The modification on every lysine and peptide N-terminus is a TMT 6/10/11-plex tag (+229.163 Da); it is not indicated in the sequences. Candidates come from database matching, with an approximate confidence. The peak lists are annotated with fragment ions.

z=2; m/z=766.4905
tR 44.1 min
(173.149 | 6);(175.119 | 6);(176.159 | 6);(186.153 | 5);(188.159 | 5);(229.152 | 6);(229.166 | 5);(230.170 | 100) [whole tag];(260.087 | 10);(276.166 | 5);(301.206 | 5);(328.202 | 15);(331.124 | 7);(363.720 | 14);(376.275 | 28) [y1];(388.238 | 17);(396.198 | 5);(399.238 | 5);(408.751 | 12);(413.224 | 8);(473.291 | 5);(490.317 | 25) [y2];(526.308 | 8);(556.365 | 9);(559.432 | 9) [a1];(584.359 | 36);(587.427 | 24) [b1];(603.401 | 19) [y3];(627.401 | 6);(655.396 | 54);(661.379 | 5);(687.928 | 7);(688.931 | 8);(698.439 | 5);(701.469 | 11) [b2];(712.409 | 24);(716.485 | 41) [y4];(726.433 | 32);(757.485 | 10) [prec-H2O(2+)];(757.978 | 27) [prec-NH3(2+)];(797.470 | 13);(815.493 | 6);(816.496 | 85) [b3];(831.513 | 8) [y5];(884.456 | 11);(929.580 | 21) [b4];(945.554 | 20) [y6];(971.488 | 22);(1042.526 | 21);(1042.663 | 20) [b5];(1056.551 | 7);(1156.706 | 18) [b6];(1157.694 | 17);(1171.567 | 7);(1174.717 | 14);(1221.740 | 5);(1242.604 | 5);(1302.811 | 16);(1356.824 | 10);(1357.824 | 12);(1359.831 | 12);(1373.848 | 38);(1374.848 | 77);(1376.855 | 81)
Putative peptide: KNDILNK
Probability: 0.99
Modifications: only the fixed ones
Theoretical neutral mass: 1530.9702 Da
Bond coverage: 6 of 6
Protein: Su(P) protein (mPges2, O77287)
Protein positions: 227-233
Taxon: Drosophila melanogaster
Measured neutral mass: 1530.966 Da
Residues the ladder does not order: none

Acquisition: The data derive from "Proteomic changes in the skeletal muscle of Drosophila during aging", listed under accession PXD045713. The sample analysed here came from Drosophila melanogaster. Sample details: run type: fraction series; strain: w1118; material: thorax (skeletal muscle), male; mixed conditions: age 1 week and 8 weeks; fraction: 3. Peptides were generated by digestion with trypsin. The measurements used Orbitrap Fusion as the mass spectrometer and HCD for fragmentation.